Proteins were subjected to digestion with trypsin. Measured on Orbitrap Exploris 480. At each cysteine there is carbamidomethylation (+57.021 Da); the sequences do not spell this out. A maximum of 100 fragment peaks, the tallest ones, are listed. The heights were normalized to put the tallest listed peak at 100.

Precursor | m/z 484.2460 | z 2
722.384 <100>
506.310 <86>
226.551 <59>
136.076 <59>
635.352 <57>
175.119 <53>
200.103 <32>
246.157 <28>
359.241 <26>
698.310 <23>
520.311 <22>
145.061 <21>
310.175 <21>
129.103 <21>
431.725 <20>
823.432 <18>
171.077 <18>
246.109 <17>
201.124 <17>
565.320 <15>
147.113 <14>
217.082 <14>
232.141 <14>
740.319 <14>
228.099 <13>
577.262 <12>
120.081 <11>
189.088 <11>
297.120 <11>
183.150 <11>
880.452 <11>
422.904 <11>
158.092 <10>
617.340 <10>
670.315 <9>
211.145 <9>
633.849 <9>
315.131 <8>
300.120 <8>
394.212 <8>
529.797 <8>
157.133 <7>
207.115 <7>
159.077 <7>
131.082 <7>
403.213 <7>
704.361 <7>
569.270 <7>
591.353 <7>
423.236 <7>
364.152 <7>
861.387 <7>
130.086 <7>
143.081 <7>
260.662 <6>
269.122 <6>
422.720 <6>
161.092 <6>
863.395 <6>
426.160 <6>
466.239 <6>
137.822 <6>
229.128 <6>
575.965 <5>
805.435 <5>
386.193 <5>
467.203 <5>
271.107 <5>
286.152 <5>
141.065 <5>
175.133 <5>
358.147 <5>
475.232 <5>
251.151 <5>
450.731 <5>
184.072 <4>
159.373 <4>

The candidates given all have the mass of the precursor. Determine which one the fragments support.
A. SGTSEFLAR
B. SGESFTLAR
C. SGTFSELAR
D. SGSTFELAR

SGTSEFLAR, candidate A. A count of matched b and y ions gives 10 for A, 6 for B, 8 for C and 7 for D.

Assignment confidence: almost certain
Peak assignments: y(6) 722.384, y(4) 506.310, y(5) 635.352, y(1) 175.119, y(2) 246.157, y(3) 359.241, b(2) 145.061, y(8)-H2O 2+ 431.725, y(7) 823.432, internal TS-H2O 171.077, b(3) 246.109, internal SE 217.082, b(3)-H2O 228.099, F immonium 120.081, internal TS 189.088, y(8) 880.452, y(1)-NH3 158.092, y(5)-H2O 617.340, b(4)-H2O 315.131, internal GT 159.077, internal GT-CO 131.082, y(7)-H2O 2+ 403.213, internal SEF 364.152, internal TS-CO 161.092, y(2)-NH3 229.128, internal GT-H2O 141.065
Further peaks fit a co-eluting peptide: ERPEGEYAPLYK/3 at m/z 484.58, with y(1) 147.113, b(2) 286.152, y(2) 310.175, y(4) 520.311, b(5) 569.270, y(5) 591.353, b(6) 698.310